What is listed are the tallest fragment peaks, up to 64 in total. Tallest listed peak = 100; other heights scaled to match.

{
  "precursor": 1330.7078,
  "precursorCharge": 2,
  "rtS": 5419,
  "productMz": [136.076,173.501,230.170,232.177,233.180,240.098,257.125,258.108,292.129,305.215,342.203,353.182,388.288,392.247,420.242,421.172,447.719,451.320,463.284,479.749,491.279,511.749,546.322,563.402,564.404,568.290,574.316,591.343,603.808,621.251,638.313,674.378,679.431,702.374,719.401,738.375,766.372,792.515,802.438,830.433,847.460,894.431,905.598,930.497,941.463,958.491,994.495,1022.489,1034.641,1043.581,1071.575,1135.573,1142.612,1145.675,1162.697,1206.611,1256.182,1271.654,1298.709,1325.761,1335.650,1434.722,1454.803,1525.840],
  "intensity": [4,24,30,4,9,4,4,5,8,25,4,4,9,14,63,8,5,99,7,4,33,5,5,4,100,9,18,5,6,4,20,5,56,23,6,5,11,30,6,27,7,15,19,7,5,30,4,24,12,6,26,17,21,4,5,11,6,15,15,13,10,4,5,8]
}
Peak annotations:
  136.08 Y immonium
  240.10 internal QE-H2O
  257.13 internal QQ
  258.11 internal QE
  292.13 internal YQ
  305.22 cleaved tag
  342.20 internal LLD
  392.25 a(1)
  420.24 b(1)
  421.17 internal EYQ
  451.32 y(1)
  463.28 a(2)
  491.28 b(2)
  564.40 y(2)
  574.32 b(3)-CH4SO
  638.31 b(3)
  679.43 y(3)
  702.37 b(4)-CH4SO
  738.38 a(4)
  766.37 b(4)
  792.52 y(4)
  830.43 b(5)-CH4SO
  894.43 b(5)
  905.60 y(5)
  958.49 b(6)-CH4SO
  994.50 a(6)
  1022.49 b(6)
  1034.64 y(6)
  1071.58 b(7)-CH4SO
  1135.57 b(7)
  1142.61 b(8)-CH4SO
  1145.68 y(7)-NH3
  1162.70 y(7)
  1206.61 b(8)
  1271.65 b(9)-CH4SO
  1298.71 precursor-CH4SO^2
  1325.76 y(8)
  1335.65 b(9)
  1434.72 b(10)-CH4SO
  1454.80 y(9)
  1525.84 y(10)
Proposed peptide: [TMTpro]-DAM[Oxidation]QQQLAEYQELLDIK[TMTpro]
Estimated confidence: firm
Elemental formula: C104[13C]14H192N24[15N]4O38S | Error: -0.5 ppm | Explained intensity: 83% | Cleavages seen: 16 of 16 | From protein: Lamin B2 (Lmnb2, D3ZLC1) | Position in protein: 361-377

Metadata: Sampled organism(s): Rattus norvegicus. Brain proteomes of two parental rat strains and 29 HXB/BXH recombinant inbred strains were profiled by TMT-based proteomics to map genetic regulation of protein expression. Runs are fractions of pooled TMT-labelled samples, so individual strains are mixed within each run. Proteins were digested with trypsin. Setup: Orbitrap Fusion, HCD.